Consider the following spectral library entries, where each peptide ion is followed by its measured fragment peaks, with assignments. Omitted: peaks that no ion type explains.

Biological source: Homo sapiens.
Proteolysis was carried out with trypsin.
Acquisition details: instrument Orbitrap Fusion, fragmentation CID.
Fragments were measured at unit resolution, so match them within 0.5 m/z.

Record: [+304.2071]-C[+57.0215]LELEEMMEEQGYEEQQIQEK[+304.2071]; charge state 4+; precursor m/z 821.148
[892.6,100%] "b12++"
[778.6,89%] "y10++"
[708.5,73%] "y3"
[580.4,67%] "y2"
[605.5,62%] "b7++"
[451.3,61%] "y1"
[735.5,59%] "b9++"
[1287.9,43%] "b18++"
[671.0,40%] "b8++"
[800.1,38%] "b10++"
[1231.3,34%] "b17++"
[842.4,33%] "y11++"
[1209.6,31%] "b7"
[1078.6,25%] "b6"
[971.6,24%] "y13++"
[974.0,22%] "b13++"
[707.4,22%] "b3"
[906.8,21%] "y12++"
[949.6,20%] "y5"
[1037.2,20%] "y14++"
[749.8,19%] "y9++"
[1340.7,18%] "b8"
[668.6,17%] "y8++"
[1288.6,17%] "y18++"
[475.3,16%] "y5++ or b5++"
[709.4,15%] "y3 isotope"
[581.4,13%] "y2 isotope"
Estimated confidence: very strong